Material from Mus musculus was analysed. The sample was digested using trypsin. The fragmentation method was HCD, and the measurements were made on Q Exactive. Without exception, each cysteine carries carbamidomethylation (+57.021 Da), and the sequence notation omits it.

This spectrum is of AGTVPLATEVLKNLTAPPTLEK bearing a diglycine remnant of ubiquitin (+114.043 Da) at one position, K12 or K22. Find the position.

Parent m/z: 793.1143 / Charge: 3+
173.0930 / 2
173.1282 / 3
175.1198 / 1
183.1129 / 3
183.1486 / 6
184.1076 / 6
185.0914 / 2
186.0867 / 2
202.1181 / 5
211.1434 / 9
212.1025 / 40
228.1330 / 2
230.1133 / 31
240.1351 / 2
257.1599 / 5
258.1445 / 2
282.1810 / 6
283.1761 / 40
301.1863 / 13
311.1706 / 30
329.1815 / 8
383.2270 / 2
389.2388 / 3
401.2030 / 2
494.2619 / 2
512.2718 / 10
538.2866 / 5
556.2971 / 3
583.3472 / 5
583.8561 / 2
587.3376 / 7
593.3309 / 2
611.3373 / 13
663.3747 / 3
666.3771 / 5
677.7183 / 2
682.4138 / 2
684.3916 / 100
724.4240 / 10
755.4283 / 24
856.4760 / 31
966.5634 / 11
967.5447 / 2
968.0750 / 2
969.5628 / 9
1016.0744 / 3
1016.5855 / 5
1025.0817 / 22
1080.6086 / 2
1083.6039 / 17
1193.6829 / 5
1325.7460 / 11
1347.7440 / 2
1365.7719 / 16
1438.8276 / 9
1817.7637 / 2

Putting the modification on K12 matches y6 at 684.3916, y7 at 755.4283 and y8 at 856.4760; putting it on K22 does not. K12 bears the modification, and the peptide is AGTVPLATEVLK(+114.04)NLTAPPTLEK.

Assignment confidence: secure, 99%
Peak assignments: y3 +LEK at 389.2388, y5 +PT at 587.3376, y6 +P at 684.3916, y7 +A at 755.4283, y8 +T at 856.4760, y9 +L at 969.5628, y10 +N at 1083.6039, y11 +K(+114.04) at 1325.7460, y11++ at 663.3747, y12 +L at 1438.8276, y18++ at 1025.0817, b3 +AGT at 230.1133, b4 +V at 329.1815, y2-H2O at 258.1445, y6-H2O at 666.3771, y17-H2O++ at 967.5447, y18-H2O++ at 1016.0744, b3-H2O at 212.1025, b4-H2O at 311.1706, a3 at 202.1181, a4 at 301.1863, int(AT) at 173.0930, int(PL-CO) at 183.1486, int(PL) at 211.1434, int(NL) at 228.1330, int(PLA) at 282.1810, int(PLAT) at 383.2270, int(ATEV) at 401.2030, int(PLATE) at 512.2718, int(PPTLE) at 538.2866, int(PLATEV) at 611.3373